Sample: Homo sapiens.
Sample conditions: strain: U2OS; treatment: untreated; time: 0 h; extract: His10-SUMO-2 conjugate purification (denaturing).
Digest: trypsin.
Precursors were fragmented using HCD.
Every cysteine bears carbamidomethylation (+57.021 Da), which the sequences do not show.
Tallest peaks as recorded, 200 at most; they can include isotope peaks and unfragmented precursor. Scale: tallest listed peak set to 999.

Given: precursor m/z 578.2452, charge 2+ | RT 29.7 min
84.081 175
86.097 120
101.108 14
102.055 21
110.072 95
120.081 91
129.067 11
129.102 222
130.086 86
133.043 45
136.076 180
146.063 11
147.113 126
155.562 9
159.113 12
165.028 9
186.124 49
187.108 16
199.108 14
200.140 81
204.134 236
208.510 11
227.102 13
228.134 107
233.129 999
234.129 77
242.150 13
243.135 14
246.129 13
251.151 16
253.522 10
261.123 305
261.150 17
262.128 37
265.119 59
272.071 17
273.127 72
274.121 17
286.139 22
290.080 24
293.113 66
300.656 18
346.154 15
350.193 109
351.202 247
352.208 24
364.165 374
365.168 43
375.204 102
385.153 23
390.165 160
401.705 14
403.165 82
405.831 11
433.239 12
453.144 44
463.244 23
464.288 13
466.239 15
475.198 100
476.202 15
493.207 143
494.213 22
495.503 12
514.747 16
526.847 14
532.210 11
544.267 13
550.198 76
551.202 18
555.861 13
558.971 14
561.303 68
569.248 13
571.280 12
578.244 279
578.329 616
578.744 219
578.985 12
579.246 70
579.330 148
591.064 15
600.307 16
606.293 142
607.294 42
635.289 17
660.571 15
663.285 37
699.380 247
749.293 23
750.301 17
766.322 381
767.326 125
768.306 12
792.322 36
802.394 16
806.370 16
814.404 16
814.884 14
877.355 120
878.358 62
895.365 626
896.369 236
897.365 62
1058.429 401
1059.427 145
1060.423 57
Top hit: PYECLECGK
Confidence in the match: 60%
Lower-ranked matches: PYECLQ[+0.9840]CGK, probability 20%; PYECIQ[+0.9840]CGK, probability 10%
Precursor neutral mass: 1154.476 Da
Ion assignments, assuming the first:
84.08: immonium K-17
86.10: immonium L/I
101.11: immonium K
102.06: immonium E
129.10: y1-18
130.09: y1-17
133.04: immonium C(cam)
136.08: immonium Y
147.11: y1
186.12: y2-18
187.11: y2-17
204.13: y2
233.13: a2
234.13: a2 isotope
243.14: int(LE)
246.13: int(CL-28)
261.12: b2
262.13: b2 isotope
265.12: int(YE-28)
272.07: int(EC-18)
274.12: int(CL)
290.08: int(EC)
293.11: int(YE)
346.15: y3-18
364.17: y3
365.17: y3 isotope
385.15: int(ECL-18)
390.17: b3
403.17: int(ECL)
453.14: int(YEC)
475.20: y4-18
476.20: y4-18 isotope
493.21: y4
494.21: y4 isotope
532.21: int(ECLE)
550.20: b4
551.20: b4 isotope
578.24: parent^2+
578.74: parent^2+ isotope
579.25: parent^2+ 2nd isotope
606.29: y5
607.29: y5 isotope
635.29: a5
663.29: b5
749.29: y6-17
750.30: y6-17 isotope
766.32: y6
767.33: y6 isotope
792.32: b6
877.36: y7-18
878.36: y7-18 isotope
895.37: y7
896.37: y7 isotope
1058.43: y8
1059.43: y8 isotope
1060.42: y8 2nd isotope